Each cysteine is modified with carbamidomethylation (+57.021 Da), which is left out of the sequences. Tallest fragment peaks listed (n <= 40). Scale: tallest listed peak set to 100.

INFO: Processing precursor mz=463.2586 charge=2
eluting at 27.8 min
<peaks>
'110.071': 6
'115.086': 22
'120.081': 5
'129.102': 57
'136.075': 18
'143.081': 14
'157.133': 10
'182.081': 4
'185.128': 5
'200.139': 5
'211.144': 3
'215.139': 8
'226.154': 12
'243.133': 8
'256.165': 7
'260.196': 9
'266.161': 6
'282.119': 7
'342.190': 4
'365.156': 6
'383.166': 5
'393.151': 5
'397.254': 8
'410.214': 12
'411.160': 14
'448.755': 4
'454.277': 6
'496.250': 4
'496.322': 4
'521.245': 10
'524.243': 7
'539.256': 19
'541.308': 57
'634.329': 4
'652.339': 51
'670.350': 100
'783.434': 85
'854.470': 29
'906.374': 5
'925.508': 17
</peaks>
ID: AAIESGHKL
Match confidence: 0.99
Calculated mass: 924.5029 Da
Source protein: Peroxisome proliferator-activated receptor gamma coactivator-related protein 1 (PPRC1, Q5VV67)
Residues: 1596-1604
Order not shown by the fragments: K8-L9
Labelled peaks: 670.350 = y6, 783.434 = y7, 541.308 = y5, 652.339 = y6-H2O, 854.470 = y8, 115.086 = a2, 925.508 = precursor, 143.081 = b2, 411.160 = int(ESGH), 410.214 = int(SGHK), 157.133 = int(AI-CO), 260.196 = y2, 397.254 = y3, 243.133 = int(IE), 215.139 = int(IE-CO), 256.165 = b3, 282.119 = int(SGH), 266.161 = int(HK), 110.071 = imm. H, 454.277 = y4, 185.128 = int(AI)

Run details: The sample: organism: Homo sapiens infected with Mycobacterium bovis BCG; strain: THP-1; material: macrophage-like cells (PMA-differentiated); treatment: infection with BCG-GFP; extract: HLA class I-bound peptides (W6/32 immunoprecipitation); fraction: pooled odd HPLC fractions. A protease was not used on the sample before the peptides were measured. Tandem mass spectra were obtained on Orbitrap Fusion Lumos.